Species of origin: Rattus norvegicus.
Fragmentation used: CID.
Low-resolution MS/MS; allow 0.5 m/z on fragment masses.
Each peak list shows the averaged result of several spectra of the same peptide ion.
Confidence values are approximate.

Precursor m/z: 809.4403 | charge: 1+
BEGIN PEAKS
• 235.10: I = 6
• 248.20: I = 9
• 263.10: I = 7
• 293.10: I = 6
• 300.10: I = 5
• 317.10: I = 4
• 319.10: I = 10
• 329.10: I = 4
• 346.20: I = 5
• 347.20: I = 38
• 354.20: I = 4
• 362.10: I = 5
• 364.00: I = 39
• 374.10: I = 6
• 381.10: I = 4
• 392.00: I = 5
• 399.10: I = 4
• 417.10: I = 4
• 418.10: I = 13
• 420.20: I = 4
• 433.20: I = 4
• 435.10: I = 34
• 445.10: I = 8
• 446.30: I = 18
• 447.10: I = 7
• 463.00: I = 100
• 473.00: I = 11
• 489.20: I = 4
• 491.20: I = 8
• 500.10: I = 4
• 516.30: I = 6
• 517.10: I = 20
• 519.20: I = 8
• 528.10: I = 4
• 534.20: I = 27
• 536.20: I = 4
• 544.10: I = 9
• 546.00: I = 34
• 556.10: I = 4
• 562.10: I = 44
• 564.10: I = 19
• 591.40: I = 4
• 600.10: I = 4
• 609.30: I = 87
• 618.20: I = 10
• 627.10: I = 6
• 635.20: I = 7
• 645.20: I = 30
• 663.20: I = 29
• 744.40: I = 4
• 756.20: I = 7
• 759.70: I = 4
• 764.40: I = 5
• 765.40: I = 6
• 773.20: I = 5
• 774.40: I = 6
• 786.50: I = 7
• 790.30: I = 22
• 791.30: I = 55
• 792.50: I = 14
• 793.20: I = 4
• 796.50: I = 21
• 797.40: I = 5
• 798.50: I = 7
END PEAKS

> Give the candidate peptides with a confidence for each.
AEYVVTK
Confidence in the match: 99%

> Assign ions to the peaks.
248.20 → y2
347.20 → y3
446.30 → y4
609.30 → y5
364.00 → b3
463.00 → b4
562.10 → b5
663.20 → b6
544.10 → b5-H2O
645.20 → b6-H2O
435.10 → a4
534.20 → a5
791.30 → p-H2O
447.10 → y4 M+1